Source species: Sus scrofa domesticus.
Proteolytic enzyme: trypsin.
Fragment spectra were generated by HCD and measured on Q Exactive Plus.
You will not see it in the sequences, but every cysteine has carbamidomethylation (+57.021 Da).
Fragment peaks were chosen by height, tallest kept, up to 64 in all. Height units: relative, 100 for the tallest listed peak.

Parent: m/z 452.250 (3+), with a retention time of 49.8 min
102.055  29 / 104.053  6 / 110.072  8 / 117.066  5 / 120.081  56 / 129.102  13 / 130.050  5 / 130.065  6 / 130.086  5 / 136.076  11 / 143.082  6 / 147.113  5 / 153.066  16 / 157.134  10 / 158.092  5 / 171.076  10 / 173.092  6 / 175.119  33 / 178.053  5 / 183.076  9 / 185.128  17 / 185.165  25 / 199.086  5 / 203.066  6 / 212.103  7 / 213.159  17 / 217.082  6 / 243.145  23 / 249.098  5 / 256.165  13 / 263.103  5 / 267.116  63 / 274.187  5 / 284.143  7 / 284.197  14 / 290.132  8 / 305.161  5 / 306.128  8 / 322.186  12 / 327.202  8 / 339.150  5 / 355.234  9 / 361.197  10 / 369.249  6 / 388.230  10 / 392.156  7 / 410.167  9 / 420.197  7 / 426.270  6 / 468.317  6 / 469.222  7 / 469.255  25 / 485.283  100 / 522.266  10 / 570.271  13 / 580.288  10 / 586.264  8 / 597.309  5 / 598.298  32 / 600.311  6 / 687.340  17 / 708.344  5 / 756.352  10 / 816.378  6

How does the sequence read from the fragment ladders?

A precursor at m/z 452.250 with charge 3+ means a neutral mass of 1353.728 Da.

y series, reading in from the C-terminus, initial value water plus a proton (19.018):
y1 175.119: +156.101 = R
y2 274.187: +99.068 = V
y3 388.230: +114.043 = N
y4 485.283: +97.053 = P
y5 600.311: +115.028 = D
y6 687.340: +87.029 = S
y7 816.378: +129.038 = E
Last y -> MH+ (whole peptide): 538.36 = a gap that this step does not resolve

b series, N-terminal residue first, counted from a proton (1.007):
b2 213.159: +212.152 = tentatively L/I + V, order unknown
b3 284.197: +71.038 = A
b5 468.317: +184.120 = tentatively A + L/I, order unknown

Between the cleavages of b 468.317 and y 816.378, by the precursor mass: 71.05 = A

Putting the steps together: <212.152>A<184.120>AESDPNVR. This is not a full sequence.

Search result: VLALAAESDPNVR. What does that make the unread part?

Gap 212.152 -> VL (212.152)
Gap 184.120 -> LA (184.121)
The peptide's calculated mass is 1353.725 Da.

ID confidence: 0.99
Matched peaks: Imm-E 102.055 | y1-NH3 158.092 | y1 175.119 | a2 185.165 | b2 213.159 | y4++ 243.145 | int ALA 256.165 | y2 274.187 | b3 284.197 | int ALAA 327.202 | int LALA 369.249 | y3 388.230 | b5 468.317 | y4 485.283 | y5 600.311 | y6 687.340 | y7 816.378